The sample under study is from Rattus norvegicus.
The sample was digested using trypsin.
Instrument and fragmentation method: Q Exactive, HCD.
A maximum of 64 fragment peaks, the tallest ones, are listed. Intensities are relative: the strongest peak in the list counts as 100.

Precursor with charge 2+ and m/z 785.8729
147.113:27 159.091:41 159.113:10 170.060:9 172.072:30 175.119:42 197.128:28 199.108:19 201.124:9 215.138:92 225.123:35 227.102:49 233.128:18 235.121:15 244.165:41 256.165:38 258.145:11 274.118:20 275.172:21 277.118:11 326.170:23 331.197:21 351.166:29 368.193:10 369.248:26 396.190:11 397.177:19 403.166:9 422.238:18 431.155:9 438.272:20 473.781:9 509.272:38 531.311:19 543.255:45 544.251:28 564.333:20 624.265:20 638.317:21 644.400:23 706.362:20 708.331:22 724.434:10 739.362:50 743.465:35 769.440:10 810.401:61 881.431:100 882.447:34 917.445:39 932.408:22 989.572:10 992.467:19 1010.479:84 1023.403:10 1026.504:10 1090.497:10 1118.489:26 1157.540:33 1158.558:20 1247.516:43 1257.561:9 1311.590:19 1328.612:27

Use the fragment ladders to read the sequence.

The neutral mass of the precursor (m/z 785.8729, 2+) is 1569.731 Da.

y fragments, read from the C-terminus, starting with one water and one proton (19.018):
y1 147.113: +128.095 = K
y2 275.172: +128.059 = Q
y3 422.238: +147.066 = F
y4 509.272: +87.034 = S
y5 638.317: +129.045 = E
y6 739.362: +101.045 = T
y7 810.401: +71.039 = A
y8 881.431: +71.030 = A
y9 1010.479: +129.048 = E
y10 1157.540: +147.061 = F
y12 1328.612: +171.072 = a gap (could be G + N, in either order)
Step from the final y ion to the whole peptide (MH+): 242.13 = a gap (could be E + L/I, or K + N, in either order)

Putting the steps together: <242.13><171.072>FEAATESFQK. This is not a full sequence.

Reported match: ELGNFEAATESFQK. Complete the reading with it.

EL weighs 242.127, for the gap of 242.13.
GN weighs 171.064, for the gap of 171.072.
Peptide mass: 1569.731 Da (calculated).

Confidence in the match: firm, 99%
Peaks accounted for: 147.113 (y1), 172.072 (int GN), 215.138 (a2), 225.123 (b2-18), 258.145 (y2-17), 275.172 (y2), 277.118 (int FE), 396.190 (b4-18), 422.238 (y3), 509.272 (y4), 543.255 (b5-18), 638.317 (y5), 739.362 (y6), 810.401 (y7), 881.431 (y8), 992.467 (y9-18), 1010.479 (y9), 1157.540 (y10), 1311.590 (y12-17), 1328.612 (y12)